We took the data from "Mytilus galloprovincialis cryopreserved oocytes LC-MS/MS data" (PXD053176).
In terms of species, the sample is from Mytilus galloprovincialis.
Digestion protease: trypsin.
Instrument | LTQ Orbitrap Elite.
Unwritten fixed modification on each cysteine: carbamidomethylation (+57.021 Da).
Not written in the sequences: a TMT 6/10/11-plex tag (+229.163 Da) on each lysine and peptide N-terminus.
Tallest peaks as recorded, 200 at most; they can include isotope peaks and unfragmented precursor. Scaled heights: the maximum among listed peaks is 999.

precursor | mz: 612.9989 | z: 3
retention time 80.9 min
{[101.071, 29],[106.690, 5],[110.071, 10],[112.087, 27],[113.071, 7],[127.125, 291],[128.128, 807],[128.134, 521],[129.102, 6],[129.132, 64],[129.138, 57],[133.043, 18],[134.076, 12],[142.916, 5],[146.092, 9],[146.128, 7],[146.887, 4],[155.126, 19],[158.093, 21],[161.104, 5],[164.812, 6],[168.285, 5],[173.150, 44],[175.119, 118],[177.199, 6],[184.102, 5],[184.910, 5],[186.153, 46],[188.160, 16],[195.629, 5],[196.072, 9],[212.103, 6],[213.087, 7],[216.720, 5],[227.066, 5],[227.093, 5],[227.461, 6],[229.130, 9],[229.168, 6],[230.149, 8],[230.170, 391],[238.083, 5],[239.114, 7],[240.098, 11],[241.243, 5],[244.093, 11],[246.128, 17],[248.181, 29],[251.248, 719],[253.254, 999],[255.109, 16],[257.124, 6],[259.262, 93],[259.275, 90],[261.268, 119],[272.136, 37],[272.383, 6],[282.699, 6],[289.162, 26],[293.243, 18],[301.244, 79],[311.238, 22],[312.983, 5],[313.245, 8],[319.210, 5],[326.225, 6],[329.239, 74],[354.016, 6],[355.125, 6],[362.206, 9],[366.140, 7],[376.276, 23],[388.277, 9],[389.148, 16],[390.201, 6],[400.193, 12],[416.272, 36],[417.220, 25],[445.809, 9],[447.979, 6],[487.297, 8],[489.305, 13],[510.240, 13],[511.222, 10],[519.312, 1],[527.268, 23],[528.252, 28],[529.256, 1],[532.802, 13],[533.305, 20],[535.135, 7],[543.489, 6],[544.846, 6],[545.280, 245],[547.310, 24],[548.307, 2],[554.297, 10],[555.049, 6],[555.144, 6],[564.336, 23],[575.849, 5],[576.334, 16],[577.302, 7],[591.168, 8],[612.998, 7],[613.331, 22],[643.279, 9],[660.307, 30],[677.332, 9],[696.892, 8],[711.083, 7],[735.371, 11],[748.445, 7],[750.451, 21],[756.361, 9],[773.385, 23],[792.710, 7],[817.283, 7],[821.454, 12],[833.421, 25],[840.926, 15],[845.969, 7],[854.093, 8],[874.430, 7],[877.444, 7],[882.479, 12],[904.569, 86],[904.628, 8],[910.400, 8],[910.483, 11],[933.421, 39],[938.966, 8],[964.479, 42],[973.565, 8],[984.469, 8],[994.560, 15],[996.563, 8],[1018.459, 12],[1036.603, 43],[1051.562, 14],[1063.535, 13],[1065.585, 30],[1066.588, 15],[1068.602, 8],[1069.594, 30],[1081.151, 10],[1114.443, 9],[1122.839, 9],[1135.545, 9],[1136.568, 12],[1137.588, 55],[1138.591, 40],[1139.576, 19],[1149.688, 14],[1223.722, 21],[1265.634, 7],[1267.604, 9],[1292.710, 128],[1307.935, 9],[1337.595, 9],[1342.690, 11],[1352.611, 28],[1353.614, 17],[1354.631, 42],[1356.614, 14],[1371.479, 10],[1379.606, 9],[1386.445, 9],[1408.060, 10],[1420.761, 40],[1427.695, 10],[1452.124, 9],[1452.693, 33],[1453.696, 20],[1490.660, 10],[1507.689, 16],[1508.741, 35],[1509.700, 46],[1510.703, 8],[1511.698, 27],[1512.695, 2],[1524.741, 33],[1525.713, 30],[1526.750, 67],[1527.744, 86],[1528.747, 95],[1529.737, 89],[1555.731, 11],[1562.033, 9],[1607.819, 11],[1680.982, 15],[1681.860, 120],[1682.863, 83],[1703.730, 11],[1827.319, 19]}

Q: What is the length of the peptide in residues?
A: 11 amino acid residues.

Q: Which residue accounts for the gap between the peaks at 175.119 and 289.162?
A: Gap of 114.043 observed, consistent with residue mass 114.043 for asparagine (N).

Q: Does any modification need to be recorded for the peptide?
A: Yes, specifically oxidation on M3.

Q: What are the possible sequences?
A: VAM[Oxidation]KCLDQQNR
Estimated probability: 99%
Close rivals: none found

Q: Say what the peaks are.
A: 128.128 [reporter], 128.134 [reporter], 230.170 [whole tag], 127.125 [reporter], 545.280 [y4+], 1292.710 [b7+], 175.119 [y1+], 904.569 [b4+], 301.244 [a1+], 329.239 [b1+], 129.132 [reporter], 129.138 [reporter], 1420.761 [b8+], 933.421 [y7+], 272.136 [y2-NH3+], 1508.741 [y10+], 660.307 [y5+], 101.071 [Q immonium], 528.252 [y4-NH3+], 112.087 [R-NH3 immonium], 289.162 [y2+], 417.220 [y3+], 547.310 [b3+], 773.385 [y6+], 527.268 [y4-H2O+], 158.093 [y1-NH3+], 133.043 [C(cam) immonium], 576.334 [internal AM[Oxidation]K], 389.148 [internal CLD], 532.802 [b5++], 400.193 [y3-NH3+], 643.279 [y5-NH3+], 756.361 [y6-NH3+], 612.998 [precursor+++], 519.312 [a3+], 529.256 [y4-NH3+ 13C]

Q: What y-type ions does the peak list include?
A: y1, y2, y3, y4, y5, y6, y7 and y10.

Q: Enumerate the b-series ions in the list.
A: b1, b3, b4, b5, b7 and b8.

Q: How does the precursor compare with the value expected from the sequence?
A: Taking 612.9990 as the calculated m/z, the error equals -0.2 ppm.

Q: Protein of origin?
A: Vitellogenin (MGAL_10B083961, A0A8B6F3S5), residues 2501 to 2511.